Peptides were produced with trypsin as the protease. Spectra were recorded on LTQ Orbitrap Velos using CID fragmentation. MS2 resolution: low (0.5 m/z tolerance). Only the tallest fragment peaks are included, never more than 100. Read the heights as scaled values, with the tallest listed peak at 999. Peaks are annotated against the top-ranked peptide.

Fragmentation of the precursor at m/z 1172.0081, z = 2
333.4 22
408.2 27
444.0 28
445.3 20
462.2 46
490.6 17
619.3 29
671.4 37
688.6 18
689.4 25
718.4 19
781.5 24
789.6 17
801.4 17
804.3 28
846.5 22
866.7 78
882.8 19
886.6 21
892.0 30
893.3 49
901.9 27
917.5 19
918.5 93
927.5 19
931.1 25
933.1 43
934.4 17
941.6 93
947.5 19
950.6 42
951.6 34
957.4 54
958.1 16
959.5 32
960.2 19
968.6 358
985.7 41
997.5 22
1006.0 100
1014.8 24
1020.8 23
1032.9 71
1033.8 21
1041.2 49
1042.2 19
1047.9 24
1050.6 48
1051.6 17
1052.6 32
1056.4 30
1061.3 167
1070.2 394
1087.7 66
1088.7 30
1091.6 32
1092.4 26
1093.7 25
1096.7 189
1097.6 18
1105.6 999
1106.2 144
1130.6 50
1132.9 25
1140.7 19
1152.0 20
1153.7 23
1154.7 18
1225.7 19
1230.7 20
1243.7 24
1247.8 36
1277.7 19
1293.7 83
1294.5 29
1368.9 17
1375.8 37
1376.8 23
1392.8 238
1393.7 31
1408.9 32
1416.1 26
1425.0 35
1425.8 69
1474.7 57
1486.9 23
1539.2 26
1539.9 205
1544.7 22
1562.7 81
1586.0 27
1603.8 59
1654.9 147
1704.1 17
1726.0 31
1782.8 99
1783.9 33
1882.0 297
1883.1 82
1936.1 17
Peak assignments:
- 333.4: y3+ +QAD
- 462.2: y4+ +E
- 689.4: y6+ +QV
- 804.3: y7+ +D
- 951.6: y8+ +F
- 1050.6: y9+ +V
- 1425.8: y12+ +PDY
- 1562.7: y13+ +H
- 1726.0: y14+ +Y
- 968.6: y16++ +PL
- 408.2: b3+ +DYE
- 781.5: b6+ +PLY
- 918.5: b7+ +H
- 1130.6: b9+ +PD
- 1293.7: b10+ +Y
- 1392.8: b11+ +V
- 1539.9: b12+ +F
- 1654.9: b13+ +D
- 1782.8: b14+ +Q
- 1882.0: b15+ +V
- 941.6: b15++
- 1006.0: b16++ +E
- 1070.2: b17++ +Q
- 445.3: y4-NH3+
- 671.4: y6-H2O+
- 1544.7: y13-H2O+
- 997.5: b8-H2O+
- 1061.3: b17-H2O++
- 1096.7: b18-H2O++
- 1105.6: b18++ or y18-H2O++
- 1051.6: y9+ M+1
- 1294.5: b10+ M+1
- 1393.7: b11+ M+1
- 1783.9: b14+ M+1
- 1883.1: b15+ M+1
Proposed peptide: DYEPLYHPDYVFDQVEQAD (0.99)
Mods: none | Elemental formula: C107H143N23O37 | Monoisotopic mass: 2342.0015 Da | Matched intensity: 68% | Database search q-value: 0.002 | Neutral mass: 2342.002 Da | Specificity: one end was not made by the enzyme | Stretches of unproven order: D1-E3, P4-L5, P8-D9, A18-D19